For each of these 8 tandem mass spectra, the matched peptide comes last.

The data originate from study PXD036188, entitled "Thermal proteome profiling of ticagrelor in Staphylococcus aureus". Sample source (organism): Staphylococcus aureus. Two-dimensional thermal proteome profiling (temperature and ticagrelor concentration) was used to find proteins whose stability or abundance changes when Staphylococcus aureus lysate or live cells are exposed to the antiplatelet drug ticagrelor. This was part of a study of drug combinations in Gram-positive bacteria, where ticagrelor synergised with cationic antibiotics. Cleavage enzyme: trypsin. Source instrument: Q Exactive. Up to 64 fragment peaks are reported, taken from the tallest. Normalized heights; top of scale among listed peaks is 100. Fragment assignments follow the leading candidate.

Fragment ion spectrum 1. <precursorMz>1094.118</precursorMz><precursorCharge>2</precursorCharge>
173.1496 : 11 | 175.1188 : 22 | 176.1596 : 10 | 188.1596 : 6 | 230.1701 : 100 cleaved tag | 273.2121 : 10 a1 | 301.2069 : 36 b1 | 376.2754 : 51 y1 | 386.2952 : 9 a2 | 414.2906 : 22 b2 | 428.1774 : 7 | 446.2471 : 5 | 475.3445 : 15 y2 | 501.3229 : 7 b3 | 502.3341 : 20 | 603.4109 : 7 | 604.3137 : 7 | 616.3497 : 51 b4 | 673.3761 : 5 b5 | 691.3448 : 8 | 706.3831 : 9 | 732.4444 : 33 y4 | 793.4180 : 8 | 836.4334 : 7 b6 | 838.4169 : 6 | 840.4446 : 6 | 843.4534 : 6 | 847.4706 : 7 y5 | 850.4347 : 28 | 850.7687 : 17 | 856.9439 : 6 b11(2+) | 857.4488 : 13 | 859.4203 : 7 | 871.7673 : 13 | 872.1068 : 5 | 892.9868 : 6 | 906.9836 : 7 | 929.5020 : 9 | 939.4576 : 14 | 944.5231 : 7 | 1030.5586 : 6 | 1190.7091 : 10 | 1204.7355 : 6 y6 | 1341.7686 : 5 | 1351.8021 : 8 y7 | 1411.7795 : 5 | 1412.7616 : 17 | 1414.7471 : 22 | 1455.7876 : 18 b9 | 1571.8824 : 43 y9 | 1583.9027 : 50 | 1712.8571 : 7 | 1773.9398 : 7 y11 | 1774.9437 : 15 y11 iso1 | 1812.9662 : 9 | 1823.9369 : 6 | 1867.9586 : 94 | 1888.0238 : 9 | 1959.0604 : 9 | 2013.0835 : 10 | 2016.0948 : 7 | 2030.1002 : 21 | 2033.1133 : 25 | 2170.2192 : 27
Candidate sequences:
- (tmt)-AISDGYFK(tmt)DEQVK(tmt): 99%

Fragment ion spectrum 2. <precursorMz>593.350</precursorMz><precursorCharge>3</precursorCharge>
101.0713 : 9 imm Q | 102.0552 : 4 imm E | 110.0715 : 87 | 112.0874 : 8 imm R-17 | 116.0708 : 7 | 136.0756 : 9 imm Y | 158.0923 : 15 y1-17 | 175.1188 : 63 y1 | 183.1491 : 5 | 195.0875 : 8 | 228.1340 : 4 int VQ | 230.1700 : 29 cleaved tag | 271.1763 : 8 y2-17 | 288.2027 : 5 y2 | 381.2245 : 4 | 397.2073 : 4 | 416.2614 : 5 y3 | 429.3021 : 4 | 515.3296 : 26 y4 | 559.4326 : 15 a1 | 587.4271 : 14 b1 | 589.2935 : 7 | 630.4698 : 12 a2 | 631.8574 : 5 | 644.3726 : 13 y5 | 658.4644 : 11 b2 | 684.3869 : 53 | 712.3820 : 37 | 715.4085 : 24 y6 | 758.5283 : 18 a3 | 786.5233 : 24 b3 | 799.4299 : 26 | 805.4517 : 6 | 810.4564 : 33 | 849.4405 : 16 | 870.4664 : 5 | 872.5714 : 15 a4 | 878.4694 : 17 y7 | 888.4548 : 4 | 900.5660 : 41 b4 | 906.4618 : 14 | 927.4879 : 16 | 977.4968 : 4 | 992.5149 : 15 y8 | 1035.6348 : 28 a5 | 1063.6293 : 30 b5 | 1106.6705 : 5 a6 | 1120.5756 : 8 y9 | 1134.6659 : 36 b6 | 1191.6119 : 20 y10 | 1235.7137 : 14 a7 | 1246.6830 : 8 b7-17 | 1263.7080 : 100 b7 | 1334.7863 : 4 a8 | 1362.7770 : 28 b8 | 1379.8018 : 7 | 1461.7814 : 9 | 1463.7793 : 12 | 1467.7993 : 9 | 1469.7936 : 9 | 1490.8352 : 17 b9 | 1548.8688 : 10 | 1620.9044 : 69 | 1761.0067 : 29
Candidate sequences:
- (tmt)-K(tmt)AQNYAEVQLR: 99%

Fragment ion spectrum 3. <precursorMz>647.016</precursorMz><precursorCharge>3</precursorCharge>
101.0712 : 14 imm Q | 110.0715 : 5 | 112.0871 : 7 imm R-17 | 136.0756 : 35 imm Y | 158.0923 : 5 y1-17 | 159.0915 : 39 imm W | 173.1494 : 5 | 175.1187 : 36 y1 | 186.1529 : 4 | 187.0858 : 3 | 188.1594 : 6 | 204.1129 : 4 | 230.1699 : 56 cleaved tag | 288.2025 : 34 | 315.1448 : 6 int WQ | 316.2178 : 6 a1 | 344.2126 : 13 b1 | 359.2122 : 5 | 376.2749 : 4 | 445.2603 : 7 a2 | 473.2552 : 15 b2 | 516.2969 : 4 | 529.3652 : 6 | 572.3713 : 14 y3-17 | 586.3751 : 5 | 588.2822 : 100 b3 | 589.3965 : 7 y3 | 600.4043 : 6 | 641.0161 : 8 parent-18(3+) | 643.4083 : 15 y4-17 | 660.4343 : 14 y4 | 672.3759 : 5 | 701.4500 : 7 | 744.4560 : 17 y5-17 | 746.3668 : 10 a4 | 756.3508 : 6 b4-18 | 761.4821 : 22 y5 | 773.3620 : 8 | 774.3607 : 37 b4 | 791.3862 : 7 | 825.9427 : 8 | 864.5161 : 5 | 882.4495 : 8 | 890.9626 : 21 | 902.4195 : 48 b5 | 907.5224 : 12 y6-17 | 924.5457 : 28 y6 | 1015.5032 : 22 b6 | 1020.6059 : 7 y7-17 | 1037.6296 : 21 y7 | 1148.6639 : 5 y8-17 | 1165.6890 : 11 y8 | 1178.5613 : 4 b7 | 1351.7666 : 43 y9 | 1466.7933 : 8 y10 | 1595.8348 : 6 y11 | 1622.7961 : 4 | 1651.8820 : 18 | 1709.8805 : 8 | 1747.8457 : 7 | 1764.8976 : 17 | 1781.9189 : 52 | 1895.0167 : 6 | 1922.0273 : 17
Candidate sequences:
- (tmt)-NEDWQLYTAGK(tmt)R: 99%
Species: Staphylococcus aureus

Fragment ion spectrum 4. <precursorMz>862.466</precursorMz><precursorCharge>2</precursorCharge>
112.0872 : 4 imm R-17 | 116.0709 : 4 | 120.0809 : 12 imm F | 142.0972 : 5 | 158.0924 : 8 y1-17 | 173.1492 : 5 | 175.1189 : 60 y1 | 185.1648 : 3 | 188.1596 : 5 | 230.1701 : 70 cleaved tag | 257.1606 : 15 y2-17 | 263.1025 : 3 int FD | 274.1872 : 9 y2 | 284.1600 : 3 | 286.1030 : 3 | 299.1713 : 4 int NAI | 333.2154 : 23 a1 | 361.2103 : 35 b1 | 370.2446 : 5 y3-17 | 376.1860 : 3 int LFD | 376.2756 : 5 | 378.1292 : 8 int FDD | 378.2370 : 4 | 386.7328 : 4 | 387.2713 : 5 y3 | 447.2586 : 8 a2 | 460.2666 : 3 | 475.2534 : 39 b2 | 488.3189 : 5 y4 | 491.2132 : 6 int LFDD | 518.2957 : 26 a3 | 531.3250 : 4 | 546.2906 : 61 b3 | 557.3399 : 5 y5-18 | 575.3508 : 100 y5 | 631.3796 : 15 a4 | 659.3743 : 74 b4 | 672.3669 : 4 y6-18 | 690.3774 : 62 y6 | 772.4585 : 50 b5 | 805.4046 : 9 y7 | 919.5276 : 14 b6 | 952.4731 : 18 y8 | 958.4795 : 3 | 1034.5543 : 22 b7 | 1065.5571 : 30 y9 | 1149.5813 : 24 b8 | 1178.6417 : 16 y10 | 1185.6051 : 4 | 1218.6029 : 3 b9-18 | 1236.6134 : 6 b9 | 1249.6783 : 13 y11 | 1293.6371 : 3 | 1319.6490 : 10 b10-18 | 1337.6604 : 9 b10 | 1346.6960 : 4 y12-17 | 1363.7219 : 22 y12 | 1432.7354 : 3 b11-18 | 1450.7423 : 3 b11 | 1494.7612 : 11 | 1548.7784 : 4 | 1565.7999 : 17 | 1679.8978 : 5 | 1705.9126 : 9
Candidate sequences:
- (tmt)-MNAILFDDSTIVR: 99%

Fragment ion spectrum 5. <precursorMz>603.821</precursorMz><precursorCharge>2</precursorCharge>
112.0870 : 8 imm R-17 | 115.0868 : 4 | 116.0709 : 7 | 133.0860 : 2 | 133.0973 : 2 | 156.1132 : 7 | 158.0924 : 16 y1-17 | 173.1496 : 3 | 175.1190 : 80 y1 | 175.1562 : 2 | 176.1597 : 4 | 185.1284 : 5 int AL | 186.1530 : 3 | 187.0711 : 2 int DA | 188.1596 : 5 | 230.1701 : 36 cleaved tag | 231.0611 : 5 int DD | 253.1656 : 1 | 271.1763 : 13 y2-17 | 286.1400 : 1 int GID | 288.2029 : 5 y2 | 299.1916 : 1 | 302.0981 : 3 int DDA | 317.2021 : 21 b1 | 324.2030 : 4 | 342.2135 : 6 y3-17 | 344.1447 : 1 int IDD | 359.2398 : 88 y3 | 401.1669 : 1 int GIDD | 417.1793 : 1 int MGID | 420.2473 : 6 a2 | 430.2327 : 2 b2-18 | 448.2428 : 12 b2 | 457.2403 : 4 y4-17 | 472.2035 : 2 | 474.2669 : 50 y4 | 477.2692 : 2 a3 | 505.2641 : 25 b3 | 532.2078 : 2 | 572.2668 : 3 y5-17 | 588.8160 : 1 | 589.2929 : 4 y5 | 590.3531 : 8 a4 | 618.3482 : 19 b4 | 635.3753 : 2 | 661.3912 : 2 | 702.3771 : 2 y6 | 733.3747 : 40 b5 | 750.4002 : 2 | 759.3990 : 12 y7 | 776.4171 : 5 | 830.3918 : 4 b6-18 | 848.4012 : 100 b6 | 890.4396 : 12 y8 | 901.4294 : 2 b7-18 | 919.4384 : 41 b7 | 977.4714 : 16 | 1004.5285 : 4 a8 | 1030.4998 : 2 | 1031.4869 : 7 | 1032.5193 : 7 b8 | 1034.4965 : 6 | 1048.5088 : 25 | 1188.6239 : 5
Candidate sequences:
- (tmt)-SMGIDDALR: 99%
Species: Staphylococcus aureus

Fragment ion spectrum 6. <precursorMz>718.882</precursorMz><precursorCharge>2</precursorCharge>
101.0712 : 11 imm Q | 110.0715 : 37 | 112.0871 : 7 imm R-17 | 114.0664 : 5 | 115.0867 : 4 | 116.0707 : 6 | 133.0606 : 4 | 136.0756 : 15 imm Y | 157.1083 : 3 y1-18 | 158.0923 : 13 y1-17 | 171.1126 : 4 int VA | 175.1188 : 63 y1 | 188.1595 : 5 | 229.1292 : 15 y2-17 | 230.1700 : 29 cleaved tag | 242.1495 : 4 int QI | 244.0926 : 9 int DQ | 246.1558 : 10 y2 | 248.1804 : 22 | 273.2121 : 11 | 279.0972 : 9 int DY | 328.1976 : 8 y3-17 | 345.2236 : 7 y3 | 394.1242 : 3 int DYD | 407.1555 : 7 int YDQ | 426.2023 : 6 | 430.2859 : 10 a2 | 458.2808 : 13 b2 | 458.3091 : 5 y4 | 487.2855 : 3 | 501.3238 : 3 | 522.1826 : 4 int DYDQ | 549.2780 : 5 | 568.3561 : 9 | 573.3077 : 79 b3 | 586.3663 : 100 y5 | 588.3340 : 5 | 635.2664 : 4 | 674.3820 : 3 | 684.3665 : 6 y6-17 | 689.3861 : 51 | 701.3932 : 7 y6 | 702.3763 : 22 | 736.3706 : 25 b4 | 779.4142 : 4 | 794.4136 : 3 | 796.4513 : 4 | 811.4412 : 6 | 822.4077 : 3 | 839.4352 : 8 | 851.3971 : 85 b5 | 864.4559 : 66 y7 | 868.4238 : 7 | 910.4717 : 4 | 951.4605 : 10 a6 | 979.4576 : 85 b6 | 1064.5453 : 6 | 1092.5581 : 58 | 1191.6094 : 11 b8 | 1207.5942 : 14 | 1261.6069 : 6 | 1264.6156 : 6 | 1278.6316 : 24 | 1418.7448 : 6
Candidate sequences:
- (tmt)-DIDYDQIVAR: 99%

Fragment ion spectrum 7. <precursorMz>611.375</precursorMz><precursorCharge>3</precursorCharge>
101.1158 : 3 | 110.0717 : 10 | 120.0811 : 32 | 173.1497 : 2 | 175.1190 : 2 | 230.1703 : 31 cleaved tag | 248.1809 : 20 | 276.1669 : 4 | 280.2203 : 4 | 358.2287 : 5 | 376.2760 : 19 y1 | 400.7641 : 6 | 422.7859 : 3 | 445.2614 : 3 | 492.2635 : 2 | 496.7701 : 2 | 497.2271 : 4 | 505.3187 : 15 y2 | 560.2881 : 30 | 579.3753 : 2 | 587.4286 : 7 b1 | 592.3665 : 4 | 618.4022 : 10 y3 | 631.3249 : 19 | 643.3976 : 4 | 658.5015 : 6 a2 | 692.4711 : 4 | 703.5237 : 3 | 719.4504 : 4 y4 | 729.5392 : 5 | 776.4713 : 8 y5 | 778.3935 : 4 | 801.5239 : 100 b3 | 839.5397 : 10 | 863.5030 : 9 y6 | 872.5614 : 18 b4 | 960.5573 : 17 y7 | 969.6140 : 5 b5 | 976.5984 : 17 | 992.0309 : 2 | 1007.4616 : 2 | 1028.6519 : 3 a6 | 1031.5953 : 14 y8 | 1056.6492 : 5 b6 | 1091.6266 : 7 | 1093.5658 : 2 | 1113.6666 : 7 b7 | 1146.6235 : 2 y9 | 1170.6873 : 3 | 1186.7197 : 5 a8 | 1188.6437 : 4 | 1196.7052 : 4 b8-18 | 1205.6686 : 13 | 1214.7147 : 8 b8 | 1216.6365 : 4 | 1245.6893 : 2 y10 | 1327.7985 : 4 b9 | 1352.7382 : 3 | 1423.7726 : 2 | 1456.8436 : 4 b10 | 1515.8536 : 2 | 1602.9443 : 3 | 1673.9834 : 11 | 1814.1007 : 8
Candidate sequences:
- (tmt)-K(tmt)VDAPSGTLEK(tmt): 99%
Species: Staphylococcus aureus

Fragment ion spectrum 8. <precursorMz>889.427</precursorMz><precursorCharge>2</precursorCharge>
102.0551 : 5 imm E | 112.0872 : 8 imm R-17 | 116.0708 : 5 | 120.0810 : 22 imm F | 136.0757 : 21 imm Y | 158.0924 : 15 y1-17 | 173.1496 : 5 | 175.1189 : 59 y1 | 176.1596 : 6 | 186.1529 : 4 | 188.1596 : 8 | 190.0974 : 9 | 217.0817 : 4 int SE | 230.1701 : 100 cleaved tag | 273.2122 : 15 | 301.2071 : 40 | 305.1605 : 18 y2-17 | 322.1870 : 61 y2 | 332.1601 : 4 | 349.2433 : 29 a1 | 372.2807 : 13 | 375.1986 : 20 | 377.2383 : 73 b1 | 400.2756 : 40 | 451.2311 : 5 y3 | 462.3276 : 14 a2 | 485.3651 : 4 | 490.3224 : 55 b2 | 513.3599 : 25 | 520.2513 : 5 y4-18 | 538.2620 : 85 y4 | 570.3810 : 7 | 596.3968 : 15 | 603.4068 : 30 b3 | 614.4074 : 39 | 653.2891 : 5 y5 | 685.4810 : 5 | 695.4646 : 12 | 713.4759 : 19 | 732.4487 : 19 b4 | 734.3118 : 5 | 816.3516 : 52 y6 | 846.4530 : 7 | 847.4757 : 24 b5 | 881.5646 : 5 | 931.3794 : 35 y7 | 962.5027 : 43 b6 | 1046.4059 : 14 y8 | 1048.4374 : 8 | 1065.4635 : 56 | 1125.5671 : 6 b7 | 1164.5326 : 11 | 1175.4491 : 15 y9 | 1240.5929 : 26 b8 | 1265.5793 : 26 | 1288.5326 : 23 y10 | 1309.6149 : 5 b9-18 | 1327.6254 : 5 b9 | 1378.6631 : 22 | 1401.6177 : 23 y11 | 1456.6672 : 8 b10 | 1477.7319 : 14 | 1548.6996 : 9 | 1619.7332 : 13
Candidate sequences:
- (tmt)-FIIEDDYDSEFR: 99%